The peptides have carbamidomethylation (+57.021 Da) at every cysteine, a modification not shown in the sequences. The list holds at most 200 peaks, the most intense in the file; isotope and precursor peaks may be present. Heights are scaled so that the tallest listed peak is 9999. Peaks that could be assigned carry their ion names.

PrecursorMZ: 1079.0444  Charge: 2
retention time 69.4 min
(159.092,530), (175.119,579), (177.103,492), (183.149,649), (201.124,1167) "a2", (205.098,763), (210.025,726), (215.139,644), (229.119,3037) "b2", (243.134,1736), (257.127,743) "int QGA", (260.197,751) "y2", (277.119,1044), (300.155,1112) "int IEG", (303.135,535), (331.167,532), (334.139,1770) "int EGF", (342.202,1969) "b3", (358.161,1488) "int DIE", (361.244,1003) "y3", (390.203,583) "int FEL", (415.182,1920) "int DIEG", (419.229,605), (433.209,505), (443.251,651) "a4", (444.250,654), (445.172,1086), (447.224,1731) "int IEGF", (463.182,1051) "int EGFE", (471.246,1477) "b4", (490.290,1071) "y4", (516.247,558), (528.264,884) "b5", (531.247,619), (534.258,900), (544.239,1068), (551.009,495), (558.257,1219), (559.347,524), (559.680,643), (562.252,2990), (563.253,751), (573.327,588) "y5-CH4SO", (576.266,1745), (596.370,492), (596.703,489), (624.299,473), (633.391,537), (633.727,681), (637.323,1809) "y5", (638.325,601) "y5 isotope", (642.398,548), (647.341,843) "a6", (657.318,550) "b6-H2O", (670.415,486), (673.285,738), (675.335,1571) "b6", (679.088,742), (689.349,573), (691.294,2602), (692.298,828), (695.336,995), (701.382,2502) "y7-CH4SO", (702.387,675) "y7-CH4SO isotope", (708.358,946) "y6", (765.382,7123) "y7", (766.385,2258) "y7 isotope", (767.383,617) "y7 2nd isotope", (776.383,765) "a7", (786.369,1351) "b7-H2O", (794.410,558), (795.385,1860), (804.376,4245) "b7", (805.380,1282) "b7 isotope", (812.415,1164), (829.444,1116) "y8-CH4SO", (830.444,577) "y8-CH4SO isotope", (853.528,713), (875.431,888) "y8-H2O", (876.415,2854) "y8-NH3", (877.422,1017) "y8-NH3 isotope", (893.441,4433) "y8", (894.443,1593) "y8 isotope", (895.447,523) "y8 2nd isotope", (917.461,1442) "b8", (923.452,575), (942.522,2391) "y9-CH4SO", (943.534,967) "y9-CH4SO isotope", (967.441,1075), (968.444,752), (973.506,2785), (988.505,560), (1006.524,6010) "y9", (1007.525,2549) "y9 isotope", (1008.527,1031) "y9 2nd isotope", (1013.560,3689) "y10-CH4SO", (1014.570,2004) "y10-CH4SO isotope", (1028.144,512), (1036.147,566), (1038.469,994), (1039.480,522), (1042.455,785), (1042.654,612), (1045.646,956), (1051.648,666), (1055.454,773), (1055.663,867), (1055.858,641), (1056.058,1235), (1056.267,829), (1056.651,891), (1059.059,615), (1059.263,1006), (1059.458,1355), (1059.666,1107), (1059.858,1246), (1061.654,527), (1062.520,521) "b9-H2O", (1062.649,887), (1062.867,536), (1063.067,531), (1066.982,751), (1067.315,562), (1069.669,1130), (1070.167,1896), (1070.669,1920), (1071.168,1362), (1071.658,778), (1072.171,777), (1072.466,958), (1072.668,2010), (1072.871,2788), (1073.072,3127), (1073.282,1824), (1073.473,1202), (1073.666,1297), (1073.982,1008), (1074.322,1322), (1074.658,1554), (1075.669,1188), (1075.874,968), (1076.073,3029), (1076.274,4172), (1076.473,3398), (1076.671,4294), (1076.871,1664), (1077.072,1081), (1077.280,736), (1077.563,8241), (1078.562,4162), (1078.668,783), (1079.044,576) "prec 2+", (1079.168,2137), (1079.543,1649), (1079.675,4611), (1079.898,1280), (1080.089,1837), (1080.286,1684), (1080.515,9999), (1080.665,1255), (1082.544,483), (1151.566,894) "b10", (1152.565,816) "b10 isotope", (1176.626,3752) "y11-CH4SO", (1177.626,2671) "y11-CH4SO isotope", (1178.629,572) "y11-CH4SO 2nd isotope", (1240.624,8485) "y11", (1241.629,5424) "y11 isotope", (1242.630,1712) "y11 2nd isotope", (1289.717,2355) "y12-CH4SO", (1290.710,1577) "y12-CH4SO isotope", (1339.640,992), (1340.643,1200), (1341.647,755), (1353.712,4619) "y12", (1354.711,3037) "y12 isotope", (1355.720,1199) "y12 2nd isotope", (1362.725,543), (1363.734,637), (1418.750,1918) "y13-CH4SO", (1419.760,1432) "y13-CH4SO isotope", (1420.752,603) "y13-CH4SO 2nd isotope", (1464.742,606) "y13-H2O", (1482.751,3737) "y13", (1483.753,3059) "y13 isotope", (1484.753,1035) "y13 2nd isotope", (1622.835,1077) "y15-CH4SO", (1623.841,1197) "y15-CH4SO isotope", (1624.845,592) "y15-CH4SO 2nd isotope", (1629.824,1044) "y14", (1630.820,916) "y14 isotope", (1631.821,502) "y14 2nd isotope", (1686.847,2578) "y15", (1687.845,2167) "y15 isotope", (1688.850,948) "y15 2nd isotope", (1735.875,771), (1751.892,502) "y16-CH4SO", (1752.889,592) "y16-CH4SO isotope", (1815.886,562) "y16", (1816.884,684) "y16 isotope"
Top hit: IDIEGFELYALQGAM[Oxidation]ETLK, 0.99
Mods: oxidation on M15 | Mass error: +1.4 ppm | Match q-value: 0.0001 | From protein: Sll1456 protein (sll1456, P73445) | Protein positions: 237-255 | Precursor neutral mass: 2156.074 Da | Residues the ladder does not order: I1-D2, Y9-A10, L18-K19

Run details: The specimen is from Synechocystis sp. PCC 6803 substr. GT-I. Experimental condition: strain: PCC 6803 substrain GT-I; material: cells; medium: BG-11; setting: turbidostat photobioreactor, artificial day-night light regime, 7% CO2. Enzyme used for proteolysis: trypsin. The measurements used Q Exactive HF as the mass spectrometer and HCD for fragmentation.